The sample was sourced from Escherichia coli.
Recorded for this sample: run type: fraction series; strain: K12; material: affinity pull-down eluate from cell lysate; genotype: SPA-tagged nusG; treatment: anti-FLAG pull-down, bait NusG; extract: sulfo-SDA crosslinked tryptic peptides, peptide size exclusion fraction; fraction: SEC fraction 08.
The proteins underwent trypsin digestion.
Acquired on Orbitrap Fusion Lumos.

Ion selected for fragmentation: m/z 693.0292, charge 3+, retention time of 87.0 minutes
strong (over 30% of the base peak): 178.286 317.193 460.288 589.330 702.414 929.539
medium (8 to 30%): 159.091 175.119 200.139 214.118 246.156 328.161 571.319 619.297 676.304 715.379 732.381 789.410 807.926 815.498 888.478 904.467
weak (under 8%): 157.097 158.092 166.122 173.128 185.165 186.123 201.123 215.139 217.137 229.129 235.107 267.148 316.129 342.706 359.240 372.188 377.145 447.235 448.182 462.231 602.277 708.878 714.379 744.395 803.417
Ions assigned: y1 +R = 175.12; y2 +A = 246.16; y3 +L = 359.24; y4 +T = 460.29; y5 +E = 589.33; y6 +L = 702.41; y7 +I = 815.50; y8 +N = 929.54; b2 +VN = 214.12; b3 +N = 328.16; y1-NH3 = 158.09; y2-NH3 = 229.13; y5-H2O = 571.32; y6-H2O++ = 342.71; a2 = 186.12; int. TL = 215.14; int. WE = 316.13; int. SGLN = 372.19; imm. W = 159.09
Peptide matches:
  VNNFWETSGLNILETLAR (confidence 99%)
Modifications: none; Chemical formula: C93H145N25O29; Theoretical neutral mass: 2076.0640 Da; Error: +0.8 ppm; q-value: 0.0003; Organism: Escherichia coli; Neutral mass: 2076.066 Da